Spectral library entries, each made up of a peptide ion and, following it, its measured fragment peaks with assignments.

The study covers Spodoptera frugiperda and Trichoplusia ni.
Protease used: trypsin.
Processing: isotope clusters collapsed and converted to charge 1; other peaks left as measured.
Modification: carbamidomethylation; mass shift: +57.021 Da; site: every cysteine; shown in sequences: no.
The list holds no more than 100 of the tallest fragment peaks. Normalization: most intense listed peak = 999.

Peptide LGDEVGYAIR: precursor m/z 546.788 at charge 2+
• 120.081 — 35
• 121.174 — 16
• 129.102 — 50
• 136.075 — 56 "imm. Y"
• 145.221 — 19
• 145.380 — 21
• 146.084 — 19
• 147.114 — 29
• 157.134 — 21
• 171.113 — 106 "b2"
• 173.057 — 38 "int GD"
• 175.119 — 42 "y1"
• 185.164 — 23
• 187.108 — 24
• 201.124 — 240 "int EV-CO"
• 217.084 — 53 "int DE-CO"
• 229.118 — 177 "int EV"
• 235.110 — 33 "int YA"
• 241.082 — 36
• 243.134 — 53
• 245.078 — 152 "int DE"
• 253.119 — 44
• 259.092 — 33
• 271.130 — 39
• 286.141 — 187 "b3"
• 298.138 — 31
• 300.156 — 50
• 302.099 — 145 "int GDE"
• 359.243 — 90 "y3"
• 382.160 — 109
• 387.186 — 43 "a4"
• 400.169 — 84
• 415.183 — 101 "b4"
• 445.196 — 31
• 486.259 — 50
• 515.296 — 31
• 518.313 — 44
• 522.304 — 95 "y4"
• 529.204 — 26
• 567.540 — 28
• 579.326 — 999 "y5"
• 605.601 — 24
• 641.339 — 27
• 654.244 — 28
• 662.352 — 28
• 678.396 — 434 "y6"
• 681.361 — 121
• 789.425 — 38 "y7-H2O"
• 794.441 — 97
• 807.439 — 288 "y7"
• 865.474 — 176
• 922.465 — 386 "y8"
• 961.481 — 54 "y9-H2O"
• 979.484 — 825 "y9"
• 1082.472 — 27
• 1092.587 — 161
Probability: 99%

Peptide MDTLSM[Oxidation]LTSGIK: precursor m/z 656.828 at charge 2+
• 120.081 — 120
• 121.854 — 22
• 126.127 — 27
• 127.647 — 22
• 129.102 — 45 "y1-H2O"
• 130.086 — 37 "y1-NH3"
• 130.570 — 23
• 136.075 — 35
• 147.112 — 120 "y1"
• 147.371 — 27
• 150.312 — 28
• 169.133 — 27
• 174.058 — 54
• 175.119 — 51
• 183.149 — 50
• 185.093 — 43
• 187.145 — 231 "int TL-CO"
• 189.087 — 30 "int TS"
• 199.180 — 134
• 201.069 — 115
• 211.144 — 272
• 211.486 — 27
• 213.086 — 69
• 215.140 — 101 "int TL"
• 217.083 — 35 "int DT"
• 219.080 — 151 "a2"
• 227.176 — 42
• 229.120 — 34
• 243.133 — 38
• 247.075 — 381 "b2"
• 284.161 — 35
• 296.234 — 33
• 298.176 — 51
• 312.158 — 50
• 314.135 — 59
• 324.229 — 331
• 326.169 — 43
• 330.113 — 209 "b3-H2O"
• 348.121 — 411 "b3"
• 363.206 — 34
• 397.174 — 62
• 404.251 — 150 "y4"
• 415.201 — 52
• 416.129 — 122
• 427.226 — 38
• 431.186 — 36
• 443.306 — 41
• 471.296 — 54
• 505.300 — 269 "y5"
• 511.244 — 50
• 515.198 — 52
• 524.789 — 65 "y10-H2O(2+)"
• 528.322 — 115
• 559.310 — 40
• 585.341 — 495
• 618.385 — 223 "y6"
• 628.387 — 62
• 661.365 — 33
• 696.336 — 36
• 701.420 — 103 "y7-CH4SO"
• 765.417 — 178 "y7"
• 788.453 — 767 "y8-CH4SO"
• 852.449 — 999 "y8"
• 901.544 — 156
• 965.536 — 184 "y9"
• 1002.582 — 149 "y10-CH4SO"
• 1066.584 — 298 "y10"
• 1117.614 — 126 "y11-CH4SO"
• 1138.534 — 44
• 1181.616 — 159 "y11"
• 1182.602 — 43
• 1286.114 — 37
• 1312.628 — 296
Probability: 99%

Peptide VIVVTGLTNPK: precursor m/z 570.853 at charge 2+
• 120.081 — 29
• 129.102 — 56 "y1-H2O"
• 130.086 — 17 "y1-NH3"
• 130.319 — 16
• 133.161 — 13
• 136.076 — 28
• 139.211 — 13
• 141.404 — 13
• 144.345 — 13
• 147.023 — 14
• 147.113 — 27 "y1"
• 150.934 — 14
• 157.133 — 84
• 164.611 — 14
• 171.149 — 109 "int VV-CO"
• 185.128 — 23
• 185.165 — 702 "a2"
• 188.104 — 23 "int TN-CO"
• 199.144 — 71 "int VV"
• 201.125 — 19 "int VT"
• 213.160 — 660 "b2"
• 216.097 — 27 "int TN"
• 221.093 — 18
• 226.155 — 16 "y2-H2O"
• 244.166 — 120 "y2"
• 265.110 — 18
• 267.206 — 23
• 282.180 — 22 "int VVT-H2O"
• 288.207 — 17
• 300.193 — 27 "int VVT"
• 312.229 — 230 "b3"
• 341.181 — 31 "y3-NH3"
• 350.131 — 20
• 358.209 — 101 "y3"
• 371.852 — 17
• 411.298 — 28 "b4"
• 418.818 — 21
• 456.271 — 19
• 459.257 — 79 "y4"
• 469.242 — 21
• 508.824 — 20
• 513.427 — 19
• 536.257 — 18
• 614.806 — 31
• 615.316 — 20
• 629.363 — 316 "y6"
• 637.326 — 24
• 672.310 — 17
• 697.365 — 22
• 730.409 — 709 "y7"
• 739.392 — 18
• 829.480 — 675 "y8"
• 928.548 — 999 "y9"
• 1100.840 — 22
Probability: 99%

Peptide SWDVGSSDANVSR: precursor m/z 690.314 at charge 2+
• 126.727 — 22
• 130.065 — 29
• 132.080 — 42
• 147.414 — 52
• 147.421 — 52
• 156.857 — 29
• 178.232 — 180
• 187.086 — 59
• 193.498 — 32
• 200.769 — 30
• 246.125 — 323 "a2"
• 272.088 — 42
• 274.118 — 334 "b2"
• 327.533 — 36
• 389.147 — 427 "b3"
• 546.303 — 145 "y5"
• 661.329 — 52 "y6"
• 712.240 — 51
• 748.360 — 67 "y7"
• 835.396 — 173 "y8"
• 892.411 — 999 "y9"
• 991.481 — 380 "y10"
• 1106.511 — 732 "y11"
• 1240.507 — 41
Probability: 99%

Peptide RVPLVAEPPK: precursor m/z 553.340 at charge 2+
• 147.113 — 18 "y1"
• 226.155 — 20 "y2-H2O"
• 244.166 — 113 "y2"
• 256.177 — 17 "b2"
• 323.208 — 28 "y3-H2O"
• 341.219 — 471 "y3"
• 452.248 — 14 "y4-H2O"
• 466.313 — 24 "b4"
• 537.384 — 11 "a5"
• 565.383 — 73 "b5"
• 608.427 — 17 "a6"
• 636.420 — 135 "b6"
• 737.468 — 187 "a7"
• 748.440 — 27 "b7-NH3"
• 765.463 — 777 "b7"
• 850.507 — 19 "y8"
• 862.515 — 55 "b8"
• 977.579 — 23
• 1087.659 — 46
• 1105.674 — 999 "precursor"
Probability: 99%